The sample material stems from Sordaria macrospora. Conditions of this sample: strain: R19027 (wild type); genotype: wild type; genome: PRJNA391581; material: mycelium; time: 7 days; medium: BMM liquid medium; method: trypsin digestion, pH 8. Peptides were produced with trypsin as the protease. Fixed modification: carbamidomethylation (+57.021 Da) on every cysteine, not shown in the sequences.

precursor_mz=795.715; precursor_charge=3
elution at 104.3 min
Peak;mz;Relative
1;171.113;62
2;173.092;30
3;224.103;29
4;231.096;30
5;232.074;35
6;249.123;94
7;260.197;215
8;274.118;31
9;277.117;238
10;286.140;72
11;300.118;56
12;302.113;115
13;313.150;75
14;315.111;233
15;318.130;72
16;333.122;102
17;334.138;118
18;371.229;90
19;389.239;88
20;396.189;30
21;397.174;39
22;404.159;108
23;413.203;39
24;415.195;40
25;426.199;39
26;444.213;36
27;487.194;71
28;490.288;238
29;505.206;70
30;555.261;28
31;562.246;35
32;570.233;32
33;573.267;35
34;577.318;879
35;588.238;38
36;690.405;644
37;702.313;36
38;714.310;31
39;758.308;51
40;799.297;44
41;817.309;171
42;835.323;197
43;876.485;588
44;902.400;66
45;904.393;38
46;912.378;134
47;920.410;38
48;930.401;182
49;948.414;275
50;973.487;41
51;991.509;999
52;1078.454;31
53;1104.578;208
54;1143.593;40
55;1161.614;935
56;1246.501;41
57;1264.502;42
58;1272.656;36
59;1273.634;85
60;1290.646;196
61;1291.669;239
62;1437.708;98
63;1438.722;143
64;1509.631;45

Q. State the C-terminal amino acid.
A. K = lysine.

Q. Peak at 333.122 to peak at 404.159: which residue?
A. The spacing comes out at 71.037. That corresponds to alanine (A), residue mass 71.037.

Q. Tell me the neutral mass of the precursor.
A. By the relation M = (m/z − 1.00728) × 3, M is 2384.123 Da.

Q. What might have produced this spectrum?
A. ATCATTGDGLFEGLDWLSTELK, 0.99

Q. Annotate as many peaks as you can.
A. y8 (991.509), y10 (1161.614), y5 (577.318), y6 (690.405), y7 (876.485), b10 (948.414), int(FE) (277.117), y4 (490.288), b3-H2O (315.111), y2 (260.197), y9 (1104.578), b9 (835.323), y11 (1290.646), b10-H2O (930.401), b9-H2O (817.309), y12+i (1438.722), int(FEG) (334.138), int(DW) (302.113), b4 (404.159), b3 (333.122), y12 (1437.708), int(FE-CO) (249.123), y3-H2O (371.229), y3 (389.239), y11-NH3 (1273.634), int(DGL) (286.140), int(STE) (318.130), b5-H2O (487.194), b5 (505.206), int(GL) (171.113), int(STE-H2O) (300.118), b15 (1509.631), y8-H2O (973.487), int(LDW) (415.195), y10-H2O (1143.593), a10 (920.410), b6-H2O (588.238), y11-H2O (1272.656), int(CA) (232.074), int(DW-CO) (274.118), int(TE) (231.096), b2 (173.092)

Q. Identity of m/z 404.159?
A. Assignment for m/z 404.159: b4, i.e. the first 4 residues (ATCA), charge 1+.